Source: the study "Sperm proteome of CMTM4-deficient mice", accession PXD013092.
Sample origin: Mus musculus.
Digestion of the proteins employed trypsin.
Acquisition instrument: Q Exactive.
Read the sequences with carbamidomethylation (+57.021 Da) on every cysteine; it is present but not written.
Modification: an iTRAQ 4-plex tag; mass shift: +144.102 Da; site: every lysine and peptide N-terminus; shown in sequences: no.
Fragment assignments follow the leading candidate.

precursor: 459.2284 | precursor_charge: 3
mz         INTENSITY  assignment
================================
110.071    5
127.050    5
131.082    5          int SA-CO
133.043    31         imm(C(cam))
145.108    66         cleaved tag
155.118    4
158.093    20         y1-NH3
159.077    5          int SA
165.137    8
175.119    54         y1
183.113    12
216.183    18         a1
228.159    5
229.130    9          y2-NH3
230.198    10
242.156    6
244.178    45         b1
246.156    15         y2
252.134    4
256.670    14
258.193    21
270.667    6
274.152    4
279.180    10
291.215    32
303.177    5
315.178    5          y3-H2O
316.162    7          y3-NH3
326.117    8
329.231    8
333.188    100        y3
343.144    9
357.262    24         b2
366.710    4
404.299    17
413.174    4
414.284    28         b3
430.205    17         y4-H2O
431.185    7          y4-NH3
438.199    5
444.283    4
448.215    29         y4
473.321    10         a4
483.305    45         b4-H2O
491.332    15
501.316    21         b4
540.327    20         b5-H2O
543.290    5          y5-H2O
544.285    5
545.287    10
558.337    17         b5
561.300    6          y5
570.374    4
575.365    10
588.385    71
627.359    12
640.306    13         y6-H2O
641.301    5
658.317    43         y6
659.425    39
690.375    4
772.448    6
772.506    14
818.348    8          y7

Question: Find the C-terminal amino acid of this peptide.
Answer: Residue: arginine (R).

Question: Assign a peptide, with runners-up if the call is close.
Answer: VIGSGCN(-nh3)LDSAR - fairly high, 90%

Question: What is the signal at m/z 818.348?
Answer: The ion y7 accounts for m/z 818.348: the last 7 residues (CNLDSAR), charge 1+.

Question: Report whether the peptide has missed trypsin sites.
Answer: There are none.